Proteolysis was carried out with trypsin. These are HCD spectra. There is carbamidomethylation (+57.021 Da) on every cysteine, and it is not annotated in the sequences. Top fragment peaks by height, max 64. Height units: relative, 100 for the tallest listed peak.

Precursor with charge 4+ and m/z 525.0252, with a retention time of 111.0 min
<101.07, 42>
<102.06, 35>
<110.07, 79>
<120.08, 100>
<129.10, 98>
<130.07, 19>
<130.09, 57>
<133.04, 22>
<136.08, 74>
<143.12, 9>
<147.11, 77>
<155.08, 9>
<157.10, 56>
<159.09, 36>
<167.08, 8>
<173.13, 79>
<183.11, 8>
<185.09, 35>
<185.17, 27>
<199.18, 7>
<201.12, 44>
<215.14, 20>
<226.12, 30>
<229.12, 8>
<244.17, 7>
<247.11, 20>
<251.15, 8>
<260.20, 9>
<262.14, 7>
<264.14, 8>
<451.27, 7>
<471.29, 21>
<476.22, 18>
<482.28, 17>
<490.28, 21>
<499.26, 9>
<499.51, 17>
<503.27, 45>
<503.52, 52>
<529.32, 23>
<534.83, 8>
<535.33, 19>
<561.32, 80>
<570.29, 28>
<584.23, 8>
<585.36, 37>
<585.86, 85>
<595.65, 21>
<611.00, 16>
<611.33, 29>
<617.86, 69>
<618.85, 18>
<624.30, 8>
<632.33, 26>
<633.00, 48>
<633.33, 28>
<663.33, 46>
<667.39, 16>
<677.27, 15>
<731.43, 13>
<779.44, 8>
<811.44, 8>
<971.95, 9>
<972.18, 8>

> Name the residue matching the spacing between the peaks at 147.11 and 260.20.
The residue matching the gap of 113.09 is leucine or isoleucine (L/I), residue mass 113.08.

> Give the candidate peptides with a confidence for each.
SPQYCQVIHRLPM(+15.99)PNLK - 0.99

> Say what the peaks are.
101.07 imm Q; 110.07 imm H; 129.10 y1-H2O; 130.09 y1-NH3; 133.04 imm C(cam); 136.08 imm Y; 147.11 y1; 157.10 a2; 167.08 b2-H2O; 185.09 b2; 260.20 y2; 471.29 y4; 476.22 b4; 503.27 y16^4; 503.52 y16^4 iso1; 529.32 y9-CH4SO^2; 561.32 y9^2; 585.86 y10-CH4SO^2; 595.65 y14^3; 617.86 y10^2; 667.39 y11^2; 677.27 int(PQYCQ); 731.43 y12^2; 779.44 y13-CH4SO^2; 811.44 y13^2